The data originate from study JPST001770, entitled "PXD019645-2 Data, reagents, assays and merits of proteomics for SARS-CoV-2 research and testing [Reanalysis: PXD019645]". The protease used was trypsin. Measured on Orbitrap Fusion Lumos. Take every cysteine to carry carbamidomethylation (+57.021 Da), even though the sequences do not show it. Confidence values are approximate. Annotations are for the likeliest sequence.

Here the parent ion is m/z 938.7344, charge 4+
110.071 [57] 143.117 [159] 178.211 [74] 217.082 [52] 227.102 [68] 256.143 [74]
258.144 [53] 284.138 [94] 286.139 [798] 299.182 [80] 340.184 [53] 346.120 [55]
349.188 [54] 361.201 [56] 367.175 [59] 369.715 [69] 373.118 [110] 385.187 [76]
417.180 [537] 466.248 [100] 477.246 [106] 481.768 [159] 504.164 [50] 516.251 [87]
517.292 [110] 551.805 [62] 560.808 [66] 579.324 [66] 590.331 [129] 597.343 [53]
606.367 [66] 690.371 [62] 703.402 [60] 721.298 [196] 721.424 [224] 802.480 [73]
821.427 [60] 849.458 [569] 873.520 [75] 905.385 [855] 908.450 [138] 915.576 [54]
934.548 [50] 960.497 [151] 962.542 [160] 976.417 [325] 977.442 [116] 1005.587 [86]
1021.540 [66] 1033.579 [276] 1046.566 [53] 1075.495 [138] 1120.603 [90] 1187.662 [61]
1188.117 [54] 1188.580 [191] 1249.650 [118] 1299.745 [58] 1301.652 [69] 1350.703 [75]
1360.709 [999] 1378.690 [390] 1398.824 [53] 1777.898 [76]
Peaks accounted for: 349.188 (y3), 721.298 (y6), 905.385 (y8), 976.417 (y9), 1075.495 (y10), 1188.580 (y11), 1301.652 (y12), 1777.898 (y16), 299.182 (b3), 606.367 (b6), 361.201 (b7^2), 849.458 (b8), 962.542 (b9), 481.768 (b9^2), 1033.579 (b10), 517.292 (b10^2), 1120.603 (b11), 560.808 (b11^2), 1249.650 (b12), 1378.690 (b13), 551.805 (b11-H2O^2), 934.548 (a9), 1005.587 (a10), 1350.703 (a13), 217.082 (SE internal), 227.102 (EP internal), 256.143 (PW-CO internal), 284.138 (PW internal), 340.184 (LPE internal), 367.175 (PWT-H2O internal), 373.118 (PCD internal), 385.187 (PWT internal), 477.246 (LPEH internal), 590.331 (PEHLI internal), 110.071 (immonium H)
Match: AARPPLDQLASEEPWTVLPEHLILVAPSPCDMAK
Confidence in the match: high, 99%
PTMs: only the fixed ones
Calculated mass: 3750.9113 Da
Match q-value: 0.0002
Neutral mass: 3750.908 Da